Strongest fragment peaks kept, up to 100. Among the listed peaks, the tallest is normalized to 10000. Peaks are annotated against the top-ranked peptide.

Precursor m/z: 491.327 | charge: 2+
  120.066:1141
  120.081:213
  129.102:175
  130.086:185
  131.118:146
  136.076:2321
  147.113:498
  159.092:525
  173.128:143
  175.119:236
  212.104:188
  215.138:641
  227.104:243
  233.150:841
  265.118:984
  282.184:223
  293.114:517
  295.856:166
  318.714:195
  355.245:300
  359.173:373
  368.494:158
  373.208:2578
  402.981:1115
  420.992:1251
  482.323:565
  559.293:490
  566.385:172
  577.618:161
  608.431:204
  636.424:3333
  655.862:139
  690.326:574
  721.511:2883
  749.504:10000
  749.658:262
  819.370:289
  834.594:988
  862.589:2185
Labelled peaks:
y1: 120.07
y2: 233.15
b3: 355.25
b6: 636.42
b6^2: 318.71
b7: 749.50
b8: 862.59
y2-H2O: 215.14
a7: 721.51
a8: 834.59
parent-H2O^2: 482.32
int. PLA: 282.18
Best candidate: VVRPLALLT, 0.95
Elemental formula: C46H84N12O11; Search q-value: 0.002; Protein match: Uncharacterized protein LOC113508809 (LOC113508809, A0A7E5X5B0); Residues: 258-266; Protein's organism: Trichoplusia ni; Precursor neutral mass: 980.639 Da

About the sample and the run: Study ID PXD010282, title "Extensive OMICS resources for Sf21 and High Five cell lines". Species in the dataset: Spodoptera frugiperda and Trichoplusia ni. Conditions of this sample: strain: High Five; material: cells; extract: tryptic peptides, high pH reversed-phase prefractionated; method: MaxQuant Andromeda peak list, HCD FTMS. Protease: trypsin. Where isotope peaks gave a fragment's charge, it was converted to its singly charged m/z.